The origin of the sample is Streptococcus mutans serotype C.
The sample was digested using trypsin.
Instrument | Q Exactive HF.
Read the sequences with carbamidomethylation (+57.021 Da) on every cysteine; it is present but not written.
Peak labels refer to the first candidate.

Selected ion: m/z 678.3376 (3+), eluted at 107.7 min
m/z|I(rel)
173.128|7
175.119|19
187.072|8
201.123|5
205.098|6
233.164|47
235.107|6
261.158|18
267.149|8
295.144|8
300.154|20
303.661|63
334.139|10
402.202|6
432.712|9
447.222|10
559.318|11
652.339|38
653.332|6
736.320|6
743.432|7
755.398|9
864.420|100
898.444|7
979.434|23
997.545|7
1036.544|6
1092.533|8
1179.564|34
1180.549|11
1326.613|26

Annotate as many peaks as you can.
- 173.128: int(SI-CO)
- 187.072: int(GE)
- 201.123: int(SI)
- 205.098: int(FG)
- 233.164: a2
- 235.107: int(FS)
- 261.158: b2
- 267.149: int(FF-CO)
- 295.144: int(FF)
- 300.154: int(GEL)
- 334.139: int(FGE)
- 432.712: y7^2+
- 447.222: b4
- 652.339: y5
- 864.420: y7
- 979.434: y8
- 1036.544: b9-H2O
- 1092.533: y9
- 1179.564: y10
- 1326.613: y11

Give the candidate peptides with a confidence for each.
IFGELFFSIDPDYRGEK
ID confidence: near certain, 99%